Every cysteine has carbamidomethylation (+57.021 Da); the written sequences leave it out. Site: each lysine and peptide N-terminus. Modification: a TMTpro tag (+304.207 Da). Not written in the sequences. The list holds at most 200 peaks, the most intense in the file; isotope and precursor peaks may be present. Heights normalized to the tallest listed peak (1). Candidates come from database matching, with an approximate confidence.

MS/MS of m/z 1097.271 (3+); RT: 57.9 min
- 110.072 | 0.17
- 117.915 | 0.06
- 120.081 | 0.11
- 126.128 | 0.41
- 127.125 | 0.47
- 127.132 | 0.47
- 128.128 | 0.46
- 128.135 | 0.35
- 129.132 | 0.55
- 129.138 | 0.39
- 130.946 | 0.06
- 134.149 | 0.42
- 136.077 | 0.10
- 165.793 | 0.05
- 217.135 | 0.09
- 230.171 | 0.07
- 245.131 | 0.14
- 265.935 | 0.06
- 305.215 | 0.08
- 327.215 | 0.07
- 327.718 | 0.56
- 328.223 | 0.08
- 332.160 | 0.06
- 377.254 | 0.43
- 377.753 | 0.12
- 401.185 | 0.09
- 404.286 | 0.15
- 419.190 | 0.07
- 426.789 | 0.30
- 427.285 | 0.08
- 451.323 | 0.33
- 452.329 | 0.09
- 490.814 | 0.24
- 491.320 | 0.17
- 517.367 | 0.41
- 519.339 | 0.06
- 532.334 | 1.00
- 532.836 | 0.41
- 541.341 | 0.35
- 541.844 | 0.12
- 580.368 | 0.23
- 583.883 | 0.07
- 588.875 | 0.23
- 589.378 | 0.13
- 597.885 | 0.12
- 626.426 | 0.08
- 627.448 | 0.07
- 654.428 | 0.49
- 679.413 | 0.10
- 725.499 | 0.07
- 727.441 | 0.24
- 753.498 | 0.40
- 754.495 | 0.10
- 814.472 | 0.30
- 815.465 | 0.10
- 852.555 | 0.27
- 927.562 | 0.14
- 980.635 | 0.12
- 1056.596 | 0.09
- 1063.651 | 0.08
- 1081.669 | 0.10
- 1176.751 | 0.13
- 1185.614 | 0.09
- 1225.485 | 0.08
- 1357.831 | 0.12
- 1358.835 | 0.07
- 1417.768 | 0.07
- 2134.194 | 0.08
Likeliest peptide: VLHVVQTLYPFSSVTEEELSFEK - 99%
Modified residues: only the fixed ones
Calculated mass: 3288.7779 Da
Bonds covered: 16 of 22
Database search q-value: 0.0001
Taxon: Mus musculus
Neutral mass: 3288.791 Da
Order not shown by the fragments: P10-E16
Fragment matches: y1+ +K = 451.323, y2+ +E = 580.368, y3+ +F = 727.441, y4+ +S = 814.472, y5+ +L = 927.562, y6+ +E = 1056.596, y7+ +E = 1185.614, b1+ +V = 404.286, b2+ +L = 517.367, b3+ +H = 654.428, b3++ = 327.718, b4+ +V = 753.498, b4++ = 377.254, b5+ +V = 852.555, b5++ = 426.789, b6+ +Q = 980.635, b6++ = 490.814, b7+ +T = 1081.669, b7++ = 541.341, b8++ +L = 597.885, b9+ +Y = 1357.831, b9++ = 679.413, b7-H2O+ = 1063.651, b7-H2O++ = 532.334, b8-H2O+ = 1176.751, b8-H2O++ = 588.875, a3+ = 626.426, a4+ = 725.499, int. PF-CO = 217.135, int. PF = 245.131, int. PFS = 332.160, imm H = 110.072, imm F = 120.081, imm Y = 136.077, whole tag = 305.215, reporter ion = 126.128, reporter ion = 127.125, reporter ion = 127.132, reporter ion = 128.128, reporter ion = 128.135, reporter ion = 129.132, reporter ion = 129.138, reporter ion = 134.149, b4++ isotope = 377.753, y1+ isotope = 452.329, b6++ isotope = 491.320, b7-H2O++ isotope = 532.836, b7++ isotope = 541.844, b8-H2O++ isotope = 589.378, b4+ isotope = 754.495, b9+ isotope = 1358.835

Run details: Derived from Mus musculus. Experimental condition: material: medial prefrontal cortex. Protein digestion was performed with trypsin. The mass spectrometer used for acquisition was Orbitrap Fusion Lumos.